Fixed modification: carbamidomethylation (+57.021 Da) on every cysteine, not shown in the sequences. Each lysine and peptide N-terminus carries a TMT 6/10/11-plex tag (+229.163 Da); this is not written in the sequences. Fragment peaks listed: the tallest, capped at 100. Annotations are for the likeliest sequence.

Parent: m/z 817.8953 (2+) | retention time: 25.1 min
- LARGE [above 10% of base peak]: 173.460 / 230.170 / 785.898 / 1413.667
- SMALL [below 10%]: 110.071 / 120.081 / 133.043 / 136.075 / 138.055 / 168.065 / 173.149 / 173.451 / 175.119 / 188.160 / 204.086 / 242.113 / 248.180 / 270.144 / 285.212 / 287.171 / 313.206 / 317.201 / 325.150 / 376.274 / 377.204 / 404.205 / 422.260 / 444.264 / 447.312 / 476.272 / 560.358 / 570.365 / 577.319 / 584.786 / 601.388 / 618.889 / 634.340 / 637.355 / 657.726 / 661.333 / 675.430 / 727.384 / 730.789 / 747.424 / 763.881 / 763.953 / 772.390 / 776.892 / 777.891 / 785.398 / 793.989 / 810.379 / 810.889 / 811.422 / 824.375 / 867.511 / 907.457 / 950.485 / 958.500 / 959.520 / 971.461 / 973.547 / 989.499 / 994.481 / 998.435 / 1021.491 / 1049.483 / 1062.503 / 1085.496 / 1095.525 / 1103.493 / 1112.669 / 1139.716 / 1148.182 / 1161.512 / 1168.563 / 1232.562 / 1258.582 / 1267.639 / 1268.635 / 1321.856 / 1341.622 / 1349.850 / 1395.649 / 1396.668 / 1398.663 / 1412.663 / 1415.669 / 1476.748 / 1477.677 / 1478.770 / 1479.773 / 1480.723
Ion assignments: 175.119 (y1 +R), 824.375 (y6), 994.481 (y8 +GL), 1095.525 (y9 +T), 1258.582 (y10 +Y), 377.204 (b1 +M[Oxidation]), 811.422 (b5), 971.461 (b6 +C), 1085.496 (b7 +N), 1232.562 (b8 +F), 476.272 (b2-CH4SO), 577.319 (b3-CH4SO), 634.340 (b4-CH4SO), 747.424 (b5-CH4SO), 907.457 (b6-CH4SO), 1021.491 (b7-CH4SO), 1168.563 (b8-CH4SO), 1267.639 (b9-CH4SO), 1396.668 (b10-CH4SO), 785.898 (p-CH4SO 2+), 120.081 (imm F), 133.043 (imm C(cam)), 136.075 (imm Y), 230.170 (intact tag), 1268.635 (b9-CH4SO 13C)
Sequences that fit:
* M[Oxidation]YTGLCNFVER, 90%
Chemical formula: C68[13C]4H112N17[15N]O21S2; Calculated monoisotopic mass: 1633.7795 Da; Bonds covered: 8 of 10; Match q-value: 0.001; Organism: Homo sapiens; Neutral mass: 1633.776 Da; Order taken from the database: G4-L5, V9-E10

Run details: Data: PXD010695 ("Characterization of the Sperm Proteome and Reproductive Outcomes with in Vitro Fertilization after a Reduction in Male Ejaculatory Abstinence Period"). The biological material was derived from Homo sapiens. Experimental condition: material: sperm from semen; clinical group: normal. Peptides were generated by digestion with trypsin. MS instrument: Orbitrap Fusion | fragmentation: HCD.